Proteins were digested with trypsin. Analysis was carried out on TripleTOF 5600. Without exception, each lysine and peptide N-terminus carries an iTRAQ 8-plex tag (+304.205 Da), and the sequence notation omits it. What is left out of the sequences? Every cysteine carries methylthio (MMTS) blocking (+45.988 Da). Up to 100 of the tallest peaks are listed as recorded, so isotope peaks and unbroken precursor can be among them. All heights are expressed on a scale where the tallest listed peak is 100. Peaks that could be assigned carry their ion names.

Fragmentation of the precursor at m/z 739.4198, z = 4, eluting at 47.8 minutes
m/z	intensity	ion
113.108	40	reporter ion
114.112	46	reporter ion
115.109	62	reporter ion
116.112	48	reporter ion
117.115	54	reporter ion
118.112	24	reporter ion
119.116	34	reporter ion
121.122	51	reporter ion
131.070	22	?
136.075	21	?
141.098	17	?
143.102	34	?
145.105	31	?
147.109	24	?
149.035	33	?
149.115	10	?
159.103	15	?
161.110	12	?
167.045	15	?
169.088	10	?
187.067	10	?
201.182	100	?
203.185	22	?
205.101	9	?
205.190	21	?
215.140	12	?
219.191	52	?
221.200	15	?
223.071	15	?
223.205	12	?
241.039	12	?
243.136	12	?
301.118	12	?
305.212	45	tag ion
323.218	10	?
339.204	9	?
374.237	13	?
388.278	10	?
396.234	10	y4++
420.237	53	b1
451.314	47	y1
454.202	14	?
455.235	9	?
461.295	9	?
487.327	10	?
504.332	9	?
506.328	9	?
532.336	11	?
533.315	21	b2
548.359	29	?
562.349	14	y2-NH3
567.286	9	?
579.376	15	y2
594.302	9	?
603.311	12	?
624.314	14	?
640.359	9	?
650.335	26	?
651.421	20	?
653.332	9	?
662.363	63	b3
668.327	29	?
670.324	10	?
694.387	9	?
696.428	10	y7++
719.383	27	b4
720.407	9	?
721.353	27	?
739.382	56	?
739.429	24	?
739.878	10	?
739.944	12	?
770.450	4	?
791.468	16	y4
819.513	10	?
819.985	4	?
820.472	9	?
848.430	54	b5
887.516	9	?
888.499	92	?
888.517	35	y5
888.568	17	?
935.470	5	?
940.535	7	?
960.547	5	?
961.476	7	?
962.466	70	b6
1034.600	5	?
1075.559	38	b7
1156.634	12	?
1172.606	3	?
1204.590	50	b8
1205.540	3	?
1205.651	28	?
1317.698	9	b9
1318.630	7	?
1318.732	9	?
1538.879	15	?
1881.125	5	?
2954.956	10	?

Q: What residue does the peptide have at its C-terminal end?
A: The residue is lysine (K).

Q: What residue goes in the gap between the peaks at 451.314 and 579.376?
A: gap=128.062; residue=glutamine (Q); residue mass=128.059

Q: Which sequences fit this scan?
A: DLEGENIEIVFAKPPDQK
Confidence in the match: 0.99
Alternatives: nothing close

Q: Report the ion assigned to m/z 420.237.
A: The peak at m/z 420.237 is b1: the first residue (D), charge 1+.